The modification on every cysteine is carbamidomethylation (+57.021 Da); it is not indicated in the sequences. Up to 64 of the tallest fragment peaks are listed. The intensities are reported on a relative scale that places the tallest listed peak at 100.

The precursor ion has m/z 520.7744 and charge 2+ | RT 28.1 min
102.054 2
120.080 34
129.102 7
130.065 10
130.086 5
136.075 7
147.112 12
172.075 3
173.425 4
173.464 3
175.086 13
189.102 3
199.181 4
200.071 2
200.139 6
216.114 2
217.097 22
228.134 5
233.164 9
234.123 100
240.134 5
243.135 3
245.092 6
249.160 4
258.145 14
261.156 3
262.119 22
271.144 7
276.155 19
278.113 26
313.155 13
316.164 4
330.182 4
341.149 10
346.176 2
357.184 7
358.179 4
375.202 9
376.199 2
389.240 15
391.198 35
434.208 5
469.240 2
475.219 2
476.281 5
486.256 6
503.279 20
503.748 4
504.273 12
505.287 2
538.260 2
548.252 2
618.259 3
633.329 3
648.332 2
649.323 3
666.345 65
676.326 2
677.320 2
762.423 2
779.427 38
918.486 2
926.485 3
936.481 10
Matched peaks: [(234.123, "a2"), (666.345, "y5"), (779.427, "y6"), (391.198, "int IYN"), (120.080, "imm(F)"), (278.113, "int YN"), (262.119, "b2"), (503.279, "y4"), (276.155, "y2"), (389.240, "y3"), (258.145, "y2-H2O"), (147.112, "y1"), (375.202, "b3"), (129.102, "y1-H2O"), (136.075, "imm(Y)"), (245.092, "b2-NH3"), (200.139, "int NI-CO"), (486.256, "y4-NH3"), (130.086, "y1-NH3"), (228.134, "int NI"), (358.179, "b3-NH3"), (926.485, "y7"), (243.135, "y4-H2O++"), (649.323, "y5-NH3"), (648.332, "y5-H2O"), (102.054, "imm(E)"), (538.260, "b4")]
Rank 1: NFIYNIEK
Est. probability: 0.99
Other contenders: none
Mods: none; Elemental formula: C49H73N11O14; Monoisotopic mass: 1039.5338 Da; Protein match: Uncharacterized protein (HMPREF0397_0003, D5R9W8); Organism: Fusobacterium nucleatum; Stretches of unproven order: none

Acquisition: The sample was prepared from Fusobacterium nucleatum subsp. nucleatum ATCC 23726. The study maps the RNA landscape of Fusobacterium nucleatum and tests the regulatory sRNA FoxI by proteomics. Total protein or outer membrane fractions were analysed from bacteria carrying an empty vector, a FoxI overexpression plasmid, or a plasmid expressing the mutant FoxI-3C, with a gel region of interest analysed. The sample: strain: ATCC 23726. Digestion was done with trypsin. Note that the data were acquired on Orbitrap Fusion with HCD fragmentation.